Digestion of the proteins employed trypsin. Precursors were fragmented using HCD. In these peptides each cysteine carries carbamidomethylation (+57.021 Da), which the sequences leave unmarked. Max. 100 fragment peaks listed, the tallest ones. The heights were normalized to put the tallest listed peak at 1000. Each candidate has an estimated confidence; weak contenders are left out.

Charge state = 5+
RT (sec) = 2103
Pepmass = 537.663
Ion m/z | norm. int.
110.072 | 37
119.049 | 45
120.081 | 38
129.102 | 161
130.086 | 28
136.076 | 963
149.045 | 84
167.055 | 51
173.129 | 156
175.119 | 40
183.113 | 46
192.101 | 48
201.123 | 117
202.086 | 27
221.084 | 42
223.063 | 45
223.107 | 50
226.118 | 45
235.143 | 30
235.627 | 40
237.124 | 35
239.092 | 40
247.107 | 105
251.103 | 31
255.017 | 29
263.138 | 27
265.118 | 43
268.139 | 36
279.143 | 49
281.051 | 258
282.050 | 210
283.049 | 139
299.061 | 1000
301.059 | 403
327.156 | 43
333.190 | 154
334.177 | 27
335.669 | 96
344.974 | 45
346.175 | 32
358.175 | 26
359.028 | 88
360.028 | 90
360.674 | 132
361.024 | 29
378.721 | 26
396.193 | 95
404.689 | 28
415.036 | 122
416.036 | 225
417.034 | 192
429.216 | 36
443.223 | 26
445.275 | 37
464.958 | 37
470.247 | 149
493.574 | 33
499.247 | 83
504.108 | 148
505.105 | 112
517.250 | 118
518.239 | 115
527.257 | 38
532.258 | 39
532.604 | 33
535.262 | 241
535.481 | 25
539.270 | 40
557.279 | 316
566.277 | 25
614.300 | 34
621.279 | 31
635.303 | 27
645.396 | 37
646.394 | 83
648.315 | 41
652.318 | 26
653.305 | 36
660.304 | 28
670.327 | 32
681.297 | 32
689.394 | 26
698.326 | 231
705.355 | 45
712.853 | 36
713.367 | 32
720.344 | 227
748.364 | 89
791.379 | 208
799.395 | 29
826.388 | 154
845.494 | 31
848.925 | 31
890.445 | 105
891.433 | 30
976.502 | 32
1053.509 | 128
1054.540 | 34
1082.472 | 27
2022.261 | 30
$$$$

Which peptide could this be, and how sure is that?
QRYSYQYTVANKEYVAYSHTGR [confident]

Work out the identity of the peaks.
110.072 Imm-H | 136.076 Imm-Y | 173.129 internal-TV-CO | 175.119 y(1) | 183.113 internal-TV-H2O | 201.123 internal-TV | 223.107 internal-YS-CO | 235.143 internal-YV-CO | 235.627 y(4)++ | 237.124 internal-YT-CO | 247.107 internal-YT-H2O | 251.103 internal-YS | 263.138 internal-YV | 265.118 internal-YT | 268.139 b(4)++ | 279.143 y(5)++ | 333.190 y(3) | 334.177 internal-YVA | 360.674 y(6)++ | 396.193 y(7)++ | 404.689 b(6)-H2O++ | 443.223 internal-ANKE | 470.247 y(4) | 499.247 y(13)+++ | 517.250 b(4)-H2O | 518.239 b(4)-NH3 | 527.257 y(9)++ | 535.262 b(4) | 539.270 y(5)-H2O | 557.279 y(5) | 670.327 a(5) | 681.297 b(5)-NH3 | 698.326 b(5) | 712.853 y(12)++ | 720.344 y(6) | 748.364 y(13)++ | 791.379 y(7) | 826.388 b(6) | 890.445 y(8) | 1053.509 y(9)

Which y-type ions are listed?
y1, y3, y4, y5, y6, y7, y8, y9, y12 and y13.

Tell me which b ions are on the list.
b4, b5 and b6.